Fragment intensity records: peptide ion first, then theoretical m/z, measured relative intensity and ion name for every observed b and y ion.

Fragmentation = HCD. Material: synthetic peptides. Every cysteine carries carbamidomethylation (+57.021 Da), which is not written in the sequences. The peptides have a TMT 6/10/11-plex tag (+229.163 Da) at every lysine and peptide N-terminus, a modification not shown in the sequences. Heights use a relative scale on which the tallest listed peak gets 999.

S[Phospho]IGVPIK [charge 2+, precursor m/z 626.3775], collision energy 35
(376.276,130) (y(1)+)
(397.169,70) (b(1)+)
(489.360,10) (y(2)+)
(567.274,30) (b(3)+)
(586.413,999) (y(3)+)
(666.343,120) (b(4)+)
(685.481,30) (y(4)+)
(742.502,70) (y(5)+)
(855.586,40) (y(6)+)

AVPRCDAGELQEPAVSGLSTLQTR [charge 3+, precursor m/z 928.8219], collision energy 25
(464.747,40) (b(6)++)
(593.298,20) (b(9)++)
(615.346,40) (y(12)++)
(649.840,10) (b(10)++)
(705.389,10) (y(6)+)
(713.869,40) (b(11)++)
(778.390,180) (b(12)++)
(862.435,20) (b(14)++)
(875.495,30) (y(8)+)
(893.471,20) (y(17)++)
(911.970,50) (b(15)++)
(928.487,999) (b(6)+)
(955.486,20) (b(16)++)
(962.527,40) (y(9)+)
(1040.538,10) (b(18)++)
(1061.595,20) (y(10)+)
(1132.632,10) (y(11)+)
(1193.095,10) (y(22)++)
(1229.685,110) (y(12)+)
(1358.727,10) (y(13)+)
(1555.774,20) (b(12)+)

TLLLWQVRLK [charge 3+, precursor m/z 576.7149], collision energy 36
(331.218,263) (b(1)+)
(372.768,53) (y(4)++)
(376.276,631) (y(1)+)
(444.302,210) (b(2)+)
(489.360,526) (y(2)+)
(529.837,53) (y(6)++)
(557.386,579) (b(3)+)
(586.379,105) (y(7)++)
(620.392,263) (b(8)++)
(642.921,263) (y(8)++)
(670.470,999) (b(4)+)
(699.463,421) (y(9)++)
(744.529,53) (y(4)+)
(856.549,315) (b(5)+)
(872.588,53) (y(5)+)
(984.608,158) (b(6)+)
(1058.667,210) (y(6)+)
(1083.676,53) (b(7)+)
(1171.751,53) (y(7)+)

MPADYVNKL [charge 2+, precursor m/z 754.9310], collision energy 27
(361.211,999) (b(1)+)
(489.360,40) (y(2)+)
(529.301,20) (b(3)+)
(574.829,120) (y(8)++)
(603.403,110) (y(3)+)
(644.328,390) (b(4)+)
(689.384,220) (b(8)++)
(702.471,50) (y(4)+)
(807.391,30) (b(5)+)
(865.534,390) (y(5)+)
(906.459,50) (b(6)+)
(980.561,30) (y(6)+)
(1020.502,20) (b(7)+)
(1051.599,30) (y(7)+)
(1148.651,679) (y(8)+)

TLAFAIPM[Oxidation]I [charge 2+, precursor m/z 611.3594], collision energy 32
(279.137,130) (y(2)+)
(331.218,20) (b(1)+)
(376.190,999) (y(3)+)
(444.302,40) (b(2)+)
(489.274,10) (y(4)+)
(515.339,90) (b(3)+)
(662.407,190) (b(4)+)
(733.445,779) (b(5)+)
(846.529,509) (b(6)+)

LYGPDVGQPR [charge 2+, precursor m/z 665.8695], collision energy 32
(175.119,50) (y(1)+)
(272.172,130) (y(2)+)
(343.254,440) (b(1)+)
(400.230,20) (y(3)+)
(457.252,60) (y(4)+)
(506.318,240) (b(2)+)
(556.320,999) (y(5)+)
(563.339,150) (b(3)+)
(671.347,20) (y(6)+)
(768.400,100) (y(7)+)
(775.419,769) (b(5)+)
(825.421,260) (y(8)+)
(874.487,80) (b(6)+)
(931.509,120) (b(7)+)
(988.485,440) (y(9)+)
(1059.567,210) (b(8)+)

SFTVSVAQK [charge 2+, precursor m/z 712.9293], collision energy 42
(317.202,929) (b(1)+)
(376.276,789) (y(1)+)
(464.271,609) (b(2)+)
(504.334,440) (y(2)+)
(565.318,999) (b(3)+)
(575.371,659) (y(3)+)
(664.387,460) (b(4)+)
(674.440,180) (y(4)+)
(751.419,679) (b(5)+)
(761.472,350) (y(5)+)
(850.487,190) (b(6)+)
(860.540,110) (y(6)+)
(921.524,130) (b(7)+)
(961.588,70) (y(7)+)
(1049.583,30) (b(8)+)
(1108.656,30) (y(8)+)